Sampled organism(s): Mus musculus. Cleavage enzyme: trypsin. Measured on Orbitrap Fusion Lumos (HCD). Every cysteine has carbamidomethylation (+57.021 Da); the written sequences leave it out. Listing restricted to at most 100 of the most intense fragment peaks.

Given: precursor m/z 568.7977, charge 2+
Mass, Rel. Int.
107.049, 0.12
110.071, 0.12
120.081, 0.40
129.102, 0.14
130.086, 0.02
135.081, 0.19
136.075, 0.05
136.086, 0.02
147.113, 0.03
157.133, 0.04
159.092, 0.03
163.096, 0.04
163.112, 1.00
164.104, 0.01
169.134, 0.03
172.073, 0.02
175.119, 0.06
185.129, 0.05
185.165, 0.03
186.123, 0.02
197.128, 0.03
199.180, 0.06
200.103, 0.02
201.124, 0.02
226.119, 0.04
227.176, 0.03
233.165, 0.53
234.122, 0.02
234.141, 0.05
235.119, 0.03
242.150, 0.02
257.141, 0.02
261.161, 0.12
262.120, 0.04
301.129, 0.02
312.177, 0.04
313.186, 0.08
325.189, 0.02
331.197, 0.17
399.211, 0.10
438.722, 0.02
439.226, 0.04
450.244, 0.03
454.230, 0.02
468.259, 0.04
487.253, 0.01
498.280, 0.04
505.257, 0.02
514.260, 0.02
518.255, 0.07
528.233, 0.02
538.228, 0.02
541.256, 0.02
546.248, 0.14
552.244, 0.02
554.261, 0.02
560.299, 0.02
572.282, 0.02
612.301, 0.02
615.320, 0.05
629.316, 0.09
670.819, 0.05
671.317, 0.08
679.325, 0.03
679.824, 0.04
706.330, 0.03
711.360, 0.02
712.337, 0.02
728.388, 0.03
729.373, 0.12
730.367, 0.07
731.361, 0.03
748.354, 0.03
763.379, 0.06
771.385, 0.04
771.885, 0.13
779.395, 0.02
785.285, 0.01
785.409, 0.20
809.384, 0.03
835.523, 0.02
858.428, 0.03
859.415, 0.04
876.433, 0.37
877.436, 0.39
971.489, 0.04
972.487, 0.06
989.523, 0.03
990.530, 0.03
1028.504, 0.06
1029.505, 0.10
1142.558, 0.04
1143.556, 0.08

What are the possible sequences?
FIFNFHPSK, probability 0.99

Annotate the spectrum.
147.113: y1, 234.141: y2, 331.197: y3, 468.259: y4, 615.320: y5, 729.373: y6, 876.433: y7, 438.722: y7++, 989.523: y8, 261.161: b2, 129.102: y1-H2O, 130.086: y1-NH3, 313.186: y3-H2O, 450.244: y4-H2O, 226.119: y4-NH3++, 711.360: y6-H2O, 712.337: y6-NH3, 858.428: y7-H2O, 859.415: y7-NH3, 972.487: b8-H2O, 233.165: a2, 546.248: internal FNFH, 110.071: Imm-H, 120.081: Imm-F, 877.436: y7 13C, 990.530: y8 13C

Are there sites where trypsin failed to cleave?
It has none.

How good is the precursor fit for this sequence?
Error in ppm: -0.5 (calculated m/z 568.7980).